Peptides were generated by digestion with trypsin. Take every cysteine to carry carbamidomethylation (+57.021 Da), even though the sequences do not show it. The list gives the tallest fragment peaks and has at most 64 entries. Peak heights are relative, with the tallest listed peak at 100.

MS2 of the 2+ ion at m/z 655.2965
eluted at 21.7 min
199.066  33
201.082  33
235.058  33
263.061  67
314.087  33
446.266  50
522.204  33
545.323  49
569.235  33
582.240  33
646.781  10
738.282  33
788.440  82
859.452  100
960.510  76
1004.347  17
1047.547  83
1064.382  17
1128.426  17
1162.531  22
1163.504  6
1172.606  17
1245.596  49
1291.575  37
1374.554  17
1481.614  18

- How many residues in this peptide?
  12 residues.

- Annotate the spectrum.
  - y4, 446.266
- y5, 545.323
- y7, 788.440
- y8, 859.452
- y9, 960.510
- y10, 1047.547
- y11, 1162.531
- b2, 263.061
- b5, 522.204
- b10, 1064.382
- b11, 1163.504
- parent-NH3++, 646.781

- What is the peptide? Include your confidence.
  M(ox)DSTANEVEAVK
Probability correct: 0.99

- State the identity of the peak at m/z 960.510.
  m/z 960.510 is labelled y9, which refers to the last 9 residues (TANEVEAVK), charge 1+.

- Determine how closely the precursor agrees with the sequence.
  Against the calculated m/z of 655.3006, the error is -6.3 ppm.